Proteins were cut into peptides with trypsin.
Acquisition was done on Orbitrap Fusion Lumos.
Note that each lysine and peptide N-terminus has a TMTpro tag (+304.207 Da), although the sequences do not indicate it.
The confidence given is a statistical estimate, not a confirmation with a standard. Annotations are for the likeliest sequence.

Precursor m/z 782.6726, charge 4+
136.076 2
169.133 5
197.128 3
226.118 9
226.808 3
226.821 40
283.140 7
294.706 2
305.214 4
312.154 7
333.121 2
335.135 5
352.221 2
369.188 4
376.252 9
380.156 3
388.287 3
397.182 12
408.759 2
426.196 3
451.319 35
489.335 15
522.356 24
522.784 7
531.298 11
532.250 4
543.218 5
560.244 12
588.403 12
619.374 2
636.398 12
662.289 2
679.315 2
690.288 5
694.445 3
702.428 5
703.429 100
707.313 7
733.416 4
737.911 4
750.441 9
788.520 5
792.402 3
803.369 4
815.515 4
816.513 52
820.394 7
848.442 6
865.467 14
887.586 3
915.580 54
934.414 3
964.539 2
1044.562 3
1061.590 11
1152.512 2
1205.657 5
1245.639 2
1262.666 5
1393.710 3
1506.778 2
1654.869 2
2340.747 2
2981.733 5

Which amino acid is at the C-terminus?
The residue is lysine (K).

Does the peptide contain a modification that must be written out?
No modification to report.

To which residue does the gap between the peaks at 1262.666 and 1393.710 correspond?
The match is methionine (M): gap 131.044, residue mass 131.040.

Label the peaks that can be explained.
703.429: b4+
915.580: b6+
816.513: b5+
451.319: y1+
522.356: y2+
489.335: b2+
865.467: y5+
636.398: y3+
397.182: internal PQGN
588.403: b3+
560.244: internal PQGNY
531.298: y7++
1061.590: y7+
376.252: b1+
750.441: y4+
226.118: internal PQ
283.140: internal PQG
522.784: y7-NH3++
707.313: internal PQGNYF
312.154: internal PVD
848.442: y5-NH3+
788.520: a5+
169.133: internal VP-CO
335.135: internal GNY
1262.666: y10+
305.214: intact tag
733.416: y4-NH3+
1044.562: y7-NH3+
1393.710: y11+
887.586: a6+
426.196: internal PVDN
197.128: internal VP
619.374: y3-NH3+
1245.639: y10-NH3+
964.539: y6+
333.121: internal MGGS
136.076: imm Y
1506.778: y12+

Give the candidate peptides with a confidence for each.
ALVDIVPQGNYFLMGGSPVDNNAK
Est. probability: 0.99

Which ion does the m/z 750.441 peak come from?
The peak at m/z 750.441 comes from y4+, that is, the last 4 residues (NNAK), charge 1+.

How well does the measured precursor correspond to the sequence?
The deviation from the calculated m/z of 782.6740 is -1.8 ppm.